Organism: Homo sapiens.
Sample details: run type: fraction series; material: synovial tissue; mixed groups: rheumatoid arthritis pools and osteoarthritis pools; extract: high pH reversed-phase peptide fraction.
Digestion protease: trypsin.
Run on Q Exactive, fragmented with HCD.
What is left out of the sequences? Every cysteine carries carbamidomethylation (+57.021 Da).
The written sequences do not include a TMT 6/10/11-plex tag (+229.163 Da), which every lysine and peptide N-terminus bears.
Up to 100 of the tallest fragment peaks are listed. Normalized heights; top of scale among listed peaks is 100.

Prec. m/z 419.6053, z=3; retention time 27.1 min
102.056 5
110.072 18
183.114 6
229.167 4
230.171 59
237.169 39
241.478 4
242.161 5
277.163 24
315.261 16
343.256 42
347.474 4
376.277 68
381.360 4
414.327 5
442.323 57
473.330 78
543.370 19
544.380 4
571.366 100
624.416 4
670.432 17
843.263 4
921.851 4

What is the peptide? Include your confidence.
LVEVNPK
Probability correct: 99%

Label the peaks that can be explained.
{"y1": 376.277, "y2": 473.330, "y2++": 237.169, "b1": 343.256, "b2": 442.323, "b3": 571.366, "b4": 670.432, "a1": 315.261, "a2": 414.327, "a3": 543.370, "immonium E": 102.056, "whole tag": 230.171}